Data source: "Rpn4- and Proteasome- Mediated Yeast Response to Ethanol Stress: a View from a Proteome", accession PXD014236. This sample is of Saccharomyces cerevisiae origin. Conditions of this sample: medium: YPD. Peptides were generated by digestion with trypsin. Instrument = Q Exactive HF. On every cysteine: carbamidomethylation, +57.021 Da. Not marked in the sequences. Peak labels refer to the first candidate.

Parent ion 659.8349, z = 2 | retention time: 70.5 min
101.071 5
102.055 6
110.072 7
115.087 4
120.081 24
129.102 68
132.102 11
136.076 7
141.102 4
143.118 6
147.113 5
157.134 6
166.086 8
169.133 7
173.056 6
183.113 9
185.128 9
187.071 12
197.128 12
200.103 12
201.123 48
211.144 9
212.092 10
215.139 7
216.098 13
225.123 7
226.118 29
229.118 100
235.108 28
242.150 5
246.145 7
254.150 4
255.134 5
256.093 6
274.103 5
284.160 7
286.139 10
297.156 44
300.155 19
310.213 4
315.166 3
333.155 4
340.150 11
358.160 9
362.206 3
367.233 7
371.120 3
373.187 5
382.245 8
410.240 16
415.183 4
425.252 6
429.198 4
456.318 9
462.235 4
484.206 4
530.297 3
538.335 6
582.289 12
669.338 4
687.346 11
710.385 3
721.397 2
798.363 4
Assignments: 132.102 y1 +L, 246.145 y2 +N, 687.346 b6, 229.118 y2-NH3, 373.187 b3-H2O, 669.338 b6-H2O, 235.108 a2, 242.150 internal-ALG, 256.093 internal-GDT-H2O, 274.103 internal-GDT, 286.139 internal-LGD, 297.156 internal-PQA, 410.240 internal-PQAL, 425.252 internal-KPQA, 582.289 internal-PQALGD, 101.071 imm Q, 120.081 imm F
Best hit: DFKPQALGDTNL (confidence 0.45)
Precursor neutral mass: 1317.655 Da